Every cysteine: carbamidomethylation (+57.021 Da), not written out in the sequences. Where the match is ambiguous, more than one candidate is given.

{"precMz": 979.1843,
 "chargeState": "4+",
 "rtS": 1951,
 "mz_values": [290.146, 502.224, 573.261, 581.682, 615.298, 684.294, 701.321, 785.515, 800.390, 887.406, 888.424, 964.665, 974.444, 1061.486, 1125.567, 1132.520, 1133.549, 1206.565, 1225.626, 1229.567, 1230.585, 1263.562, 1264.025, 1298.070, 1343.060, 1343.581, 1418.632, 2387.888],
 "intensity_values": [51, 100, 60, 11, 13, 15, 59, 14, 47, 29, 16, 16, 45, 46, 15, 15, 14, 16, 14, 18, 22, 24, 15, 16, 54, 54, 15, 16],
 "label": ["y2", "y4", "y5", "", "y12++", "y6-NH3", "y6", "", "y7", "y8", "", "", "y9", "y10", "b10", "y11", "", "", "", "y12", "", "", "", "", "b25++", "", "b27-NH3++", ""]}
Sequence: EAVVDRTPEQVCSACGAVGHSAENCPASSSVQAPDDR (0.90)
PTMs: only the fixed ones
Formula: C155H249N51O62S3
Backbone bonds with an ion: 11 of 36
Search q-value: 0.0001
Protein's organism: Toxoplasma gondii
Precursor neutral mass: 3912.708 Da

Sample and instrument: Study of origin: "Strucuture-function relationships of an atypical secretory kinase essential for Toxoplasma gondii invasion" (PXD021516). The analysed material came from Toxoplasma gondii GT1. The proteins had been digested by trypsin. Data were collected on Q Exactive Plus.